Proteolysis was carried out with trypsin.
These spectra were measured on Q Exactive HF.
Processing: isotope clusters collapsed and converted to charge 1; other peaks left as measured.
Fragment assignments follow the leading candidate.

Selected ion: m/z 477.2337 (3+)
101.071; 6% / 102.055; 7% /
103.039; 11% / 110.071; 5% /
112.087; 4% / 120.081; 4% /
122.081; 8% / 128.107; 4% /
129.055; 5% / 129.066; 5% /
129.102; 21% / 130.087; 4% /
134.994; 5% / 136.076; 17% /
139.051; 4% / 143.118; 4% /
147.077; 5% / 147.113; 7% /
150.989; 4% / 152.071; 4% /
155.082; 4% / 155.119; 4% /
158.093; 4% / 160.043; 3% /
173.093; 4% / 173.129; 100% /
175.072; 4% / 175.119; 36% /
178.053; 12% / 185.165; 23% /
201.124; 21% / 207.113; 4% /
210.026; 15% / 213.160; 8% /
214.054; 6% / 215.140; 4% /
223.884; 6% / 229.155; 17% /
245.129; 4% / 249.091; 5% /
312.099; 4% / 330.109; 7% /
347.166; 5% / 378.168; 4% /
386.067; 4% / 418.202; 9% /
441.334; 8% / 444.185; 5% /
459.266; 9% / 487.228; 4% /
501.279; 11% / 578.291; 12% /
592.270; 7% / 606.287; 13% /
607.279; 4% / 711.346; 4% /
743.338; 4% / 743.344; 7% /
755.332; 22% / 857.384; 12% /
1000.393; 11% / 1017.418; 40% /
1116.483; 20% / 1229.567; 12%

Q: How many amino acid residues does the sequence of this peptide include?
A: 12 residues in total.

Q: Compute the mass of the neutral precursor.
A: First m/z − 1.00728, then × 3: 1428.679 Da.

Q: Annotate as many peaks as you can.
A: a2 at 173.129, y8 at 1017.418, y1 at 175.119, int VI-CO at 185.165, b2 at 201.124, y9 at 1116.483, y5 at 606.287, y7 at 857.384, y10 at 1229.567, y8-NH3 at 1000.393, int VI at 213.160, Imm-E at 102.055, y6 at 743.344, Imm-H at 110.071, y1-NH3 at 158.093, Imm-R-NH3 at 112.087

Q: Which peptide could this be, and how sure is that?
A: TVIVC(cam)NHSNTER
ID confidence: very strong

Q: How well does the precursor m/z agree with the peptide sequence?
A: Computed m/z 477.2333, giving +0.9 ppm error.

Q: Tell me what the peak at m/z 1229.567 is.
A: The m/z 1229.567 peak is y10, meaning the last 10 residues (IVCNHSNTER), charge 1+.